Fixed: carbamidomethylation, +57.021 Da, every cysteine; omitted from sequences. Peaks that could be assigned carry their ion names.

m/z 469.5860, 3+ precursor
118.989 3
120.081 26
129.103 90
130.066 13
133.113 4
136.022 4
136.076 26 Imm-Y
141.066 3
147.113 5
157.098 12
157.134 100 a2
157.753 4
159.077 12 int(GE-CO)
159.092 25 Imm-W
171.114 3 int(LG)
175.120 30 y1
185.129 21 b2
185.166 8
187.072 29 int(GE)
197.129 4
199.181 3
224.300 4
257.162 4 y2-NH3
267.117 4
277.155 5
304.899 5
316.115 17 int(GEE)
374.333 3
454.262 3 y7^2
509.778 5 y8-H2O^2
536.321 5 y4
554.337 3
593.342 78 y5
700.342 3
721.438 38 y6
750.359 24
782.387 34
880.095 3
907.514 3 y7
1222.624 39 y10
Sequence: ALGEEWKGYVVR
Confidence in the match: high
PTMs: none | Intensity explained: 62% | Bonds covered: 6 of 11 | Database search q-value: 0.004 | Species: Mus musculus

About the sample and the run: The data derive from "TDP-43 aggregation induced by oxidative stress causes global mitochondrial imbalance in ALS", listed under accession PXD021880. Organism(s): Mus musculus. Proteins were cut into peptides with trypsin. Tandem mass spectra were obtained on Q Exactive HF. Charge deconvolution was applied to those fragments whose charge was readable.